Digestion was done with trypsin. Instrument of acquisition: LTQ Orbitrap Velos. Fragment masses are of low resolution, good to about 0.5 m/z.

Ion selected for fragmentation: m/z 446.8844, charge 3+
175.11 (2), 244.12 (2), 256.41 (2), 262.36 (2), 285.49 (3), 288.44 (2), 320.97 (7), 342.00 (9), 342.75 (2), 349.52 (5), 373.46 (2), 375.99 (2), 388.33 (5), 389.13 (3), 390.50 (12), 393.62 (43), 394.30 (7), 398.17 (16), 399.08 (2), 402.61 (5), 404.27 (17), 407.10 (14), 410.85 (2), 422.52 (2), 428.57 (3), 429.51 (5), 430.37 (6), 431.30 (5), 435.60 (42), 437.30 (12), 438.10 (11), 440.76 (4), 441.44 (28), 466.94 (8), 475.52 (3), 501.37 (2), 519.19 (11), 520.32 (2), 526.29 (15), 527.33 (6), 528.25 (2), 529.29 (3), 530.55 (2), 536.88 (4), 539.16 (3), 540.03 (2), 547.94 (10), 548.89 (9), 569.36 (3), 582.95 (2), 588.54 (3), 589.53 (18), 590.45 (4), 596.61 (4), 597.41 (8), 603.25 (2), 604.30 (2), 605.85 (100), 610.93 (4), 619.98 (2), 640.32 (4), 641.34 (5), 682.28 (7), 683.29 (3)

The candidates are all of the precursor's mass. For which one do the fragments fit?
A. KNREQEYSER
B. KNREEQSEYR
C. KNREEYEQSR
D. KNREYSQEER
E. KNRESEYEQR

Best fit: C
Matches among the b and y ions: 9 for A, 11 for B, 14 for C, 6 for D and 7 for E.

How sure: 99%
Identified fragments:
y(4)	519.19
y(5)	682.28
y(5)++	342.00
y(9)++	605.85
y(9)+++	404.27
y(2)-H2O	244.12
y(4) isotope	520.32
y(5) isotope	683.29